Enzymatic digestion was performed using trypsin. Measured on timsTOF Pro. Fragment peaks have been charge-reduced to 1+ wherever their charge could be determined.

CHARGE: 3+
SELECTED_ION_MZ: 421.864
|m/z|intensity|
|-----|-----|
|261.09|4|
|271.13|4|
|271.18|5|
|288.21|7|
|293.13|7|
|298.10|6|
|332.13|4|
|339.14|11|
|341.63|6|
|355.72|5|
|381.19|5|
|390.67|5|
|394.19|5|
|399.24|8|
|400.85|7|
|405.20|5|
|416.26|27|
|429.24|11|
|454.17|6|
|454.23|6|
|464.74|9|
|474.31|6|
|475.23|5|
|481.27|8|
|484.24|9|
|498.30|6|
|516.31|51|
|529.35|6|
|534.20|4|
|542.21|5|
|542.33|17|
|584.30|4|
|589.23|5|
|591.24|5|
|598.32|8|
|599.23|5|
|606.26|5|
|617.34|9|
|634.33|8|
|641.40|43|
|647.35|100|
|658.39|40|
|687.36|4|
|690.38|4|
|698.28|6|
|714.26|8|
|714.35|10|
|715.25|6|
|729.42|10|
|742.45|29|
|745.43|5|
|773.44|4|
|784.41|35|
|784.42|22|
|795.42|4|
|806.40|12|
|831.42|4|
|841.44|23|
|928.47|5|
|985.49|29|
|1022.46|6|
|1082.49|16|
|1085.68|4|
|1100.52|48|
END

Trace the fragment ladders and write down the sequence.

The 3+ precursor ion, m/z 421.864, has neutral mass 1262.570 Da.

y ladder, starting at 19.018 for water plus a proton, read from the C-terminus:
y2 288.21: +269.19 = maybe L/I + R; order not shown
y4 516.31: +228.10 = maybe D + L/I, or E + V, or M + P, or N + N; order not shown
y5 647.35: +131.04 = M
y6 784.42: +137.07 = H
y7 841.44: +57.02 = G
y8 928.47: +87.03 = S
y9 985.49: +57.02 = G
y10 1100.52: +115.03 = D
Between the last y ion and the whole peptide (MH+): 163.06 = Y

The steps fix YDGSGHM{228.10}{269.19}, where a mass stands for residues that they leave open.

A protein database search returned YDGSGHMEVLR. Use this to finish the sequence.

- EV: calculated 228.111, observed 228.10
- LR: calculated 269.185, observed 269.19
Total: 1262.571 Da calculated, 1262.570 Da from the precursor.

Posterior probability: 99%
Ions assigned:
261.09	b(2)-H2O
271.18	y(2)-NH3
288.21	y(2)
339.14	internal GSGH
464.74	y(8)(2+)
484.24	y(9)-H2O(2+)
498.30	y(4)-H2O
516.31	y(4)
647.35	y(5)
784.42	y(6)
841.44	y(7)
928.47	y(8)
985.49	y(9)
1082.49	y(10)-H2O
1100.52	y(10)